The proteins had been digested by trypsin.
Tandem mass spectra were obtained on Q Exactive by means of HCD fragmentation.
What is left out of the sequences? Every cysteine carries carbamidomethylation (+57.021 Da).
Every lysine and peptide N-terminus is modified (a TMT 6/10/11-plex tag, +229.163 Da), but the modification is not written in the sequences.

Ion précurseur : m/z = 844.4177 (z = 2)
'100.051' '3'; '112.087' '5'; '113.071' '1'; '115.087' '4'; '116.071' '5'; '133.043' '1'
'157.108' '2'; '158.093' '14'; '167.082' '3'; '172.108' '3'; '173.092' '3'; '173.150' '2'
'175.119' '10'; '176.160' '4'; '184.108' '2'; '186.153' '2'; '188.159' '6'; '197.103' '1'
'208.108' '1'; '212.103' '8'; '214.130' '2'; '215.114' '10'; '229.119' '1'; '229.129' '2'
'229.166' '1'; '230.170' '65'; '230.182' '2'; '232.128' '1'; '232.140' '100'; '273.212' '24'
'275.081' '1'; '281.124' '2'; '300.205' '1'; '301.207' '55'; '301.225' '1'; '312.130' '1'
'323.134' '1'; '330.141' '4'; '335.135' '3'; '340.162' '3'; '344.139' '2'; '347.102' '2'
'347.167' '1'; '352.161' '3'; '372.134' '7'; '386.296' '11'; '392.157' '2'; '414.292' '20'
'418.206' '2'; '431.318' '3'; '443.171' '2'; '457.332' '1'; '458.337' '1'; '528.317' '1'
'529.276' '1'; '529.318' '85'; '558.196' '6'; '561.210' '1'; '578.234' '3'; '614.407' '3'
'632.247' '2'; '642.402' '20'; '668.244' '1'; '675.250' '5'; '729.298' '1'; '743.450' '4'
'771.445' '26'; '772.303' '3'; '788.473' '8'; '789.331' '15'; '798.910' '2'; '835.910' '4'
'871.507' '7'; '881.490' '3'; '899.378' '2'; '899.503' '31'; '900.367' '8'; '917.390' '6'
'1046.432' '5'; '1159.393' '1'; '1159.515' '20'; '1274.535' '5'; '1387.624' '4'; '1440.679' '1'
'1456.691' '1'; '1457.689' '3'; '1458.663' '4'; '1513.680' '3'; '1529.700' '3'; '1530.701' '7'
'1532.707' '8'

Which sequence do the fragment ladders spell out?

Charge 2+ and m/z 844.4177 put the neutral mass of the precursor at 1686.821 Da.

y ions in order from the C-terminus, measured from water plus a proton (19.018):
y1 175.119: +156.101 = R
y2 232.140: +57.021 = G
y3 347.167: +115.027 = D
y4 418.206: +71.039 = A
y5 578.234: +160.028 = C(+57.02)
y7 789.331: +211.097 = maybe N + P; order not shown
y8 917.390: +128.059 = Q
y9 1046.432: +129.042 = E
y10 1159.515: +113.083 = L/I
y11 1274.535: +115.020 = D
y12 1387.624: +113.089 = L/I
From the final y ion to the full peptide (MH+): 300.20 = A with the terminal +229.16

With a proton (1.007) as the starting point, the b ladder from the N-terminus reads:
b1 301.207: +300.200 = A with the terminal +229.16
b2 414.292: +113.085 = L/I
b3 529.318: +115.026 = D
b4 642.402: +113.084 = L/I
b5 771.445: +129.043 = E
b6 899.503: +128.058 = Q
b 1456.691: +557.188 = an unresolved gap
Gap from the last b ion to MH+ - H2O: 213.13 = maybe G + R, or N + V; order not shown

Sequence with mass gaps: ALDLEQ<gap 211.097>CADGR. Mass does not tell L from I, so L stands for either.

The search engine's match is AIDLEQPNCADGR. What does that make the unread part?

PN accounts for the 211.097 gap (calc. 211.096).
The whole peptide comes to 1686.820 Da, against 1686.821 measured.

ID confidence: 99%
Fragment assignments:
ion	m/z
R-NH3 immonium	112.087
C(cam) immonium	133.043
y1-H2O	157.108
y1-NH3	158.093
y1	175.119
int(PN-CO)	184.108
int(PN)	212.103
y2-H2O	214.130
y2-NH3	215.114
int(ID)	229.119
tag ion	230.170
y2	232.140
a1	273.212
int(NC)	275.081
b1	301.207
y3-NH3	330.141
int(QPN)	340.162
int(CAD)	347.102
y3	347.167
int(PNC)	372.134
a2	386.296
b2	414.292
y4	418.206
int(PNCA)	443.171
b3	529.318
int(PNCAD)	558.196
y5-NH3	561.210
y5	578.234
a4	614.407
b4	642.402
y6-NH3	675.250
a5	743.450
b5	771.445
y7-NH3	772.303
y7	789.331
precursor-NH3^2+	835.910
a6	871.507
b6-H2O	881.490
y8-H2O	899.378
b6	899.503
y8-NH3	900.367
y8	917.390
y9	1046.432
y10	1159.515
y11	1274.535
y12	1387.624
b11	1456.691